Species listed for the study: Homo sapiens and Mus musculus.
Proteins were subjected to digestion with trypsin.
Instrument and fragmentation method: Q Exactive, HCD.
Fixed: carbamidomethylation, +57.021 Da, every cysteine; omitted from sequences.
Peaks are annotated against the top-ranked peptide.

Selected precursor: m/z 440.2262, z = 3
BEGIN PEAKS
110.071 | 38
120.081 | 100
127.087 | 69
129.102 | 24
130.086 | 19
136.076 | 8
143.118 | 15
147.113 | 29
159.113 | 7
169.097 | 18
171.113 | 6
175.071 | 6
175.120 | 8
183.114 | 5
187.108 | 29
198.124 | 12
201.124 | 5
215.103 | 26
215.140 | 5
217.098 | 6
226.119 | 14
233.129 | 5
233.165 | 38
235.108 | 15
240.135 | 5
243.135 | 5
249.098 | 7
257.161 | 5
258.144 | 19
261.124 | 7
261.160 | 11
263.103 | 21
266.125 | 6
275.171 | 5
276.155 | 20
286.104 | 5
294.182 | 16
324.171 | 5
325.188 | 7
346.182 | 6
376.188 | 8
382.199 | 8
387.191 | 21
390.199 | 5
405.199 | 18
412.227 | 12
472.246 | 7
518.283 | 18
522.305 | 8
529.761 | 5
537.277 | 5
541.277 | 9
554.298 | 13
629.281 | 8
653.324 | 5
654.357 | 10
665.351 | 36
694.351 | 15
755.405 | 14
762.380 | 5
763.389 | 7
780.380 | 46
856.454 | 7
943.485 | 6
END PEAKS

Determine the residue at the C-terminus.
K (lysine).

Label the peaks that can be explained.
147.11: y1
275.17: y2
412.23: y3
541.28: y4
654.36: y5
755.41: y6
856.45: y7
943.49: y8
472.25: y8^2
529.76: y9^2
261.16: b2
376.19: b3
129.10: y1-H2O
130.09: y1-NH3
257.16: y2-H2O
258.14: y2-NH3
233.17: a2
110.07: imm(H)
120.08: imm(F)

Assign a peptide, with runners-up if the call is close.
LFDSTTLEHQK
Chance of being right: 0.99

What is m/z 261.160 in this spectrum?
The signal at m/z 261.160 is annotated b2: the first 2 residues (LF), charge 1+.

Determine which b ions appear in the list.
b2 and b3.